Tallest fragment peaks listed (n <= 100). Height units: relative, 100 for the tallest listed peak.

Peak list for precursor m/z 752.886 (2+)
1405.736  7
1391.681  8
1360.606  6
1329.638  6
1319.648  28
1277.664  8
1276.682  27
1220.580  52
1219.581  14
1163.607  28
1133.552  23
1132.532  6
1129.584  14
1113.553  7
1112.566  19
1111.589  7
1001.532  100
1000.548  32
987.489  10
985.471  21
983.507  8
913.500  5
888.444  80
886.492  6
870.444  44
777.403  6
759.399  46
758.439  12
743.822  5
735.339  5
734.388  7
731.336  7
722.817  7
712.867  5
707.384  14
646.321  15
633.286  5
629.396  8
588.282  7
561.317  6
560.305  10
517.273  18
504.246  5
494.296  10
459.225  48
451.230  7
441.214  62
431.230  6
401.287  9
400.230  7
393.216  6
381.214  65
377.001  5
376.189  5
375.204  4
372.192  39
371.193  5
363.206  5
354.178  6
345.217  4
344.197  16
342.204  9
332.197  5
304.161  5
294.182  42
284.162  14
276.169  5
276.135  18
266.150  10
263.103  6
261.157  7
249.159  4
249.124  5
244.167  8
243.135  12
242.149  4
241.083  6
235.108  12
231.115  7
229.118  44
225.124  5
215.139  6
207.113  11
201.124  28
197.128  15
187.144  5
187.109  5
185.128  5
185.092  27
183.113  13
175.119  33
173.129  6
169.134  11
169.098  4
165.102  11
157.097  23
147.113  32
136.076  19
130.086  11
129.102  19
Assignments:
mz,ion
175.119,y(1)
304.161,y(2)
517.273,y(4)
646.321,y(5)
759.399,y(6)
888.444,y(7)
1001.532,y(8)
1129.584,y(9)
1391.681,y(11)
229.118,b(2)
376.189,b(3)
504.246,b(4)
983.507,y(8)-18
1112.566,y(9)-17
201.124,a(2)
Candidate: LDFQLELENVER (secure, 99%)
Chemical formula: C66H105N17O23
Calculated mass: 1503.7569 Da
Matched intensity: 27%
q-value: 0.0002
Order not shown by the fragments: N9-V10
Another precursor seems to contribute: SPVSFDYFSQLGR/2 at m/z 751.87, with b(2) 185.092, b(3) 284.162, b(4) 371.193, b(6) 633.286, y(6) 707.384, y(7) 870.444, y(8) 985.471, y(10) 1219.581

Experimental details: The sample: organism: Cuerna striata; material: spermatostyles (pooled from several males); extract: SDS-PAGE gel slice, in-gel tryptic digest; fraction: gel slice 3. The proteins had been digested by trypsin. What were the spectra measured on? Orbitrap Fusion Lumos.